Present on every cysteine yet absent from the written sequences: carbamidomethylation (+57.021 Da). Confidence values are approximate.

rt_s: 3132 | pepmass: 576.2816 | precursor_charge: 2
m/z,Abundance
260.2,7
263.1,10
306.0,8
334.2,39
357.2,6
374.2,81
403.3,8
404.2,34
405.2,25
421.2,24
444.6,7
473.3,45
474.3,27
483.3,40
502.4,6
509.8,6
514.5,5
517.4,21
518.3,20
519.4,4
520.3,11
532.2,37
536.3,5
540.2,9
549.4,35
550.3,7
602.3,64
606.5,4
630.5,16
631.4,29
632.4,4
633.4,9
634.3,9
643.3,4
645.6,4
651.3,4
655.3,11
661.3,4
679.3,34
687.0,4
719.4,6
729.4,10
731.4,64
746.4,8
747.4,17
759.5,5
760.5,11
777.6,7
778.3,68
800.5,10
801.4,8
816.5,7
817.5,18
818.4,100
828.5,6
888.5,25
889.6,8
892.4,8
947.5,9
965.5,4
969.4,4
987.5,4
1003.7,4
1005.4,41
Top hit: [Formyl]-SAFSEEVNIK
Confidence in the match: good, 90%
Modified residues: formylation on the N-terminus; Formula: C50H78N12O19; Calculated mass: 1150.5506 Da; Error: -1.7 ppm; Matched intensity: 60%; Bonds covered: 8 of 9; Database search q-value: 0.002; Observed mass: 1150.549 Da; Order not shown by the fragments: S1-A2
Annotated peaks:
- 260.2: y2
- 306.0: a3
- 334.2: b3
- 374.2: y3
- 403.3: b4-H2O
- 421.2: b4
- 473.3: y4
- 483.3: y8++
- 532.2: b5-H2O
- 602.3: y5
- 651.3: a6
- 661.3: b6-H2O
- 679.3: b6
- 731.4: y6
- 778.3: b7
- 800.5: y7-H2O
- 818.4: y7
- 892.4: b8
- 947.5: y8-H2O
- 965.5: y8
- 987.5: b9-H2O
- 1005.4: b9

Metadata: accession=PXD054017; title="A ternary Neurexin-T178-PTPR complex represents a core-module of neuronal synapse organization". The study covers Mus musculus and Rattus norvegicus. Sample details: material: brain membrane fraction; treatment: affinity purification with anti-TAFA2; method: Orbitrap Elite, CID top10. Digest: trypsin. The peptide ions were fragmented by CID. Fragment m/z values are accurate only to about 0.5.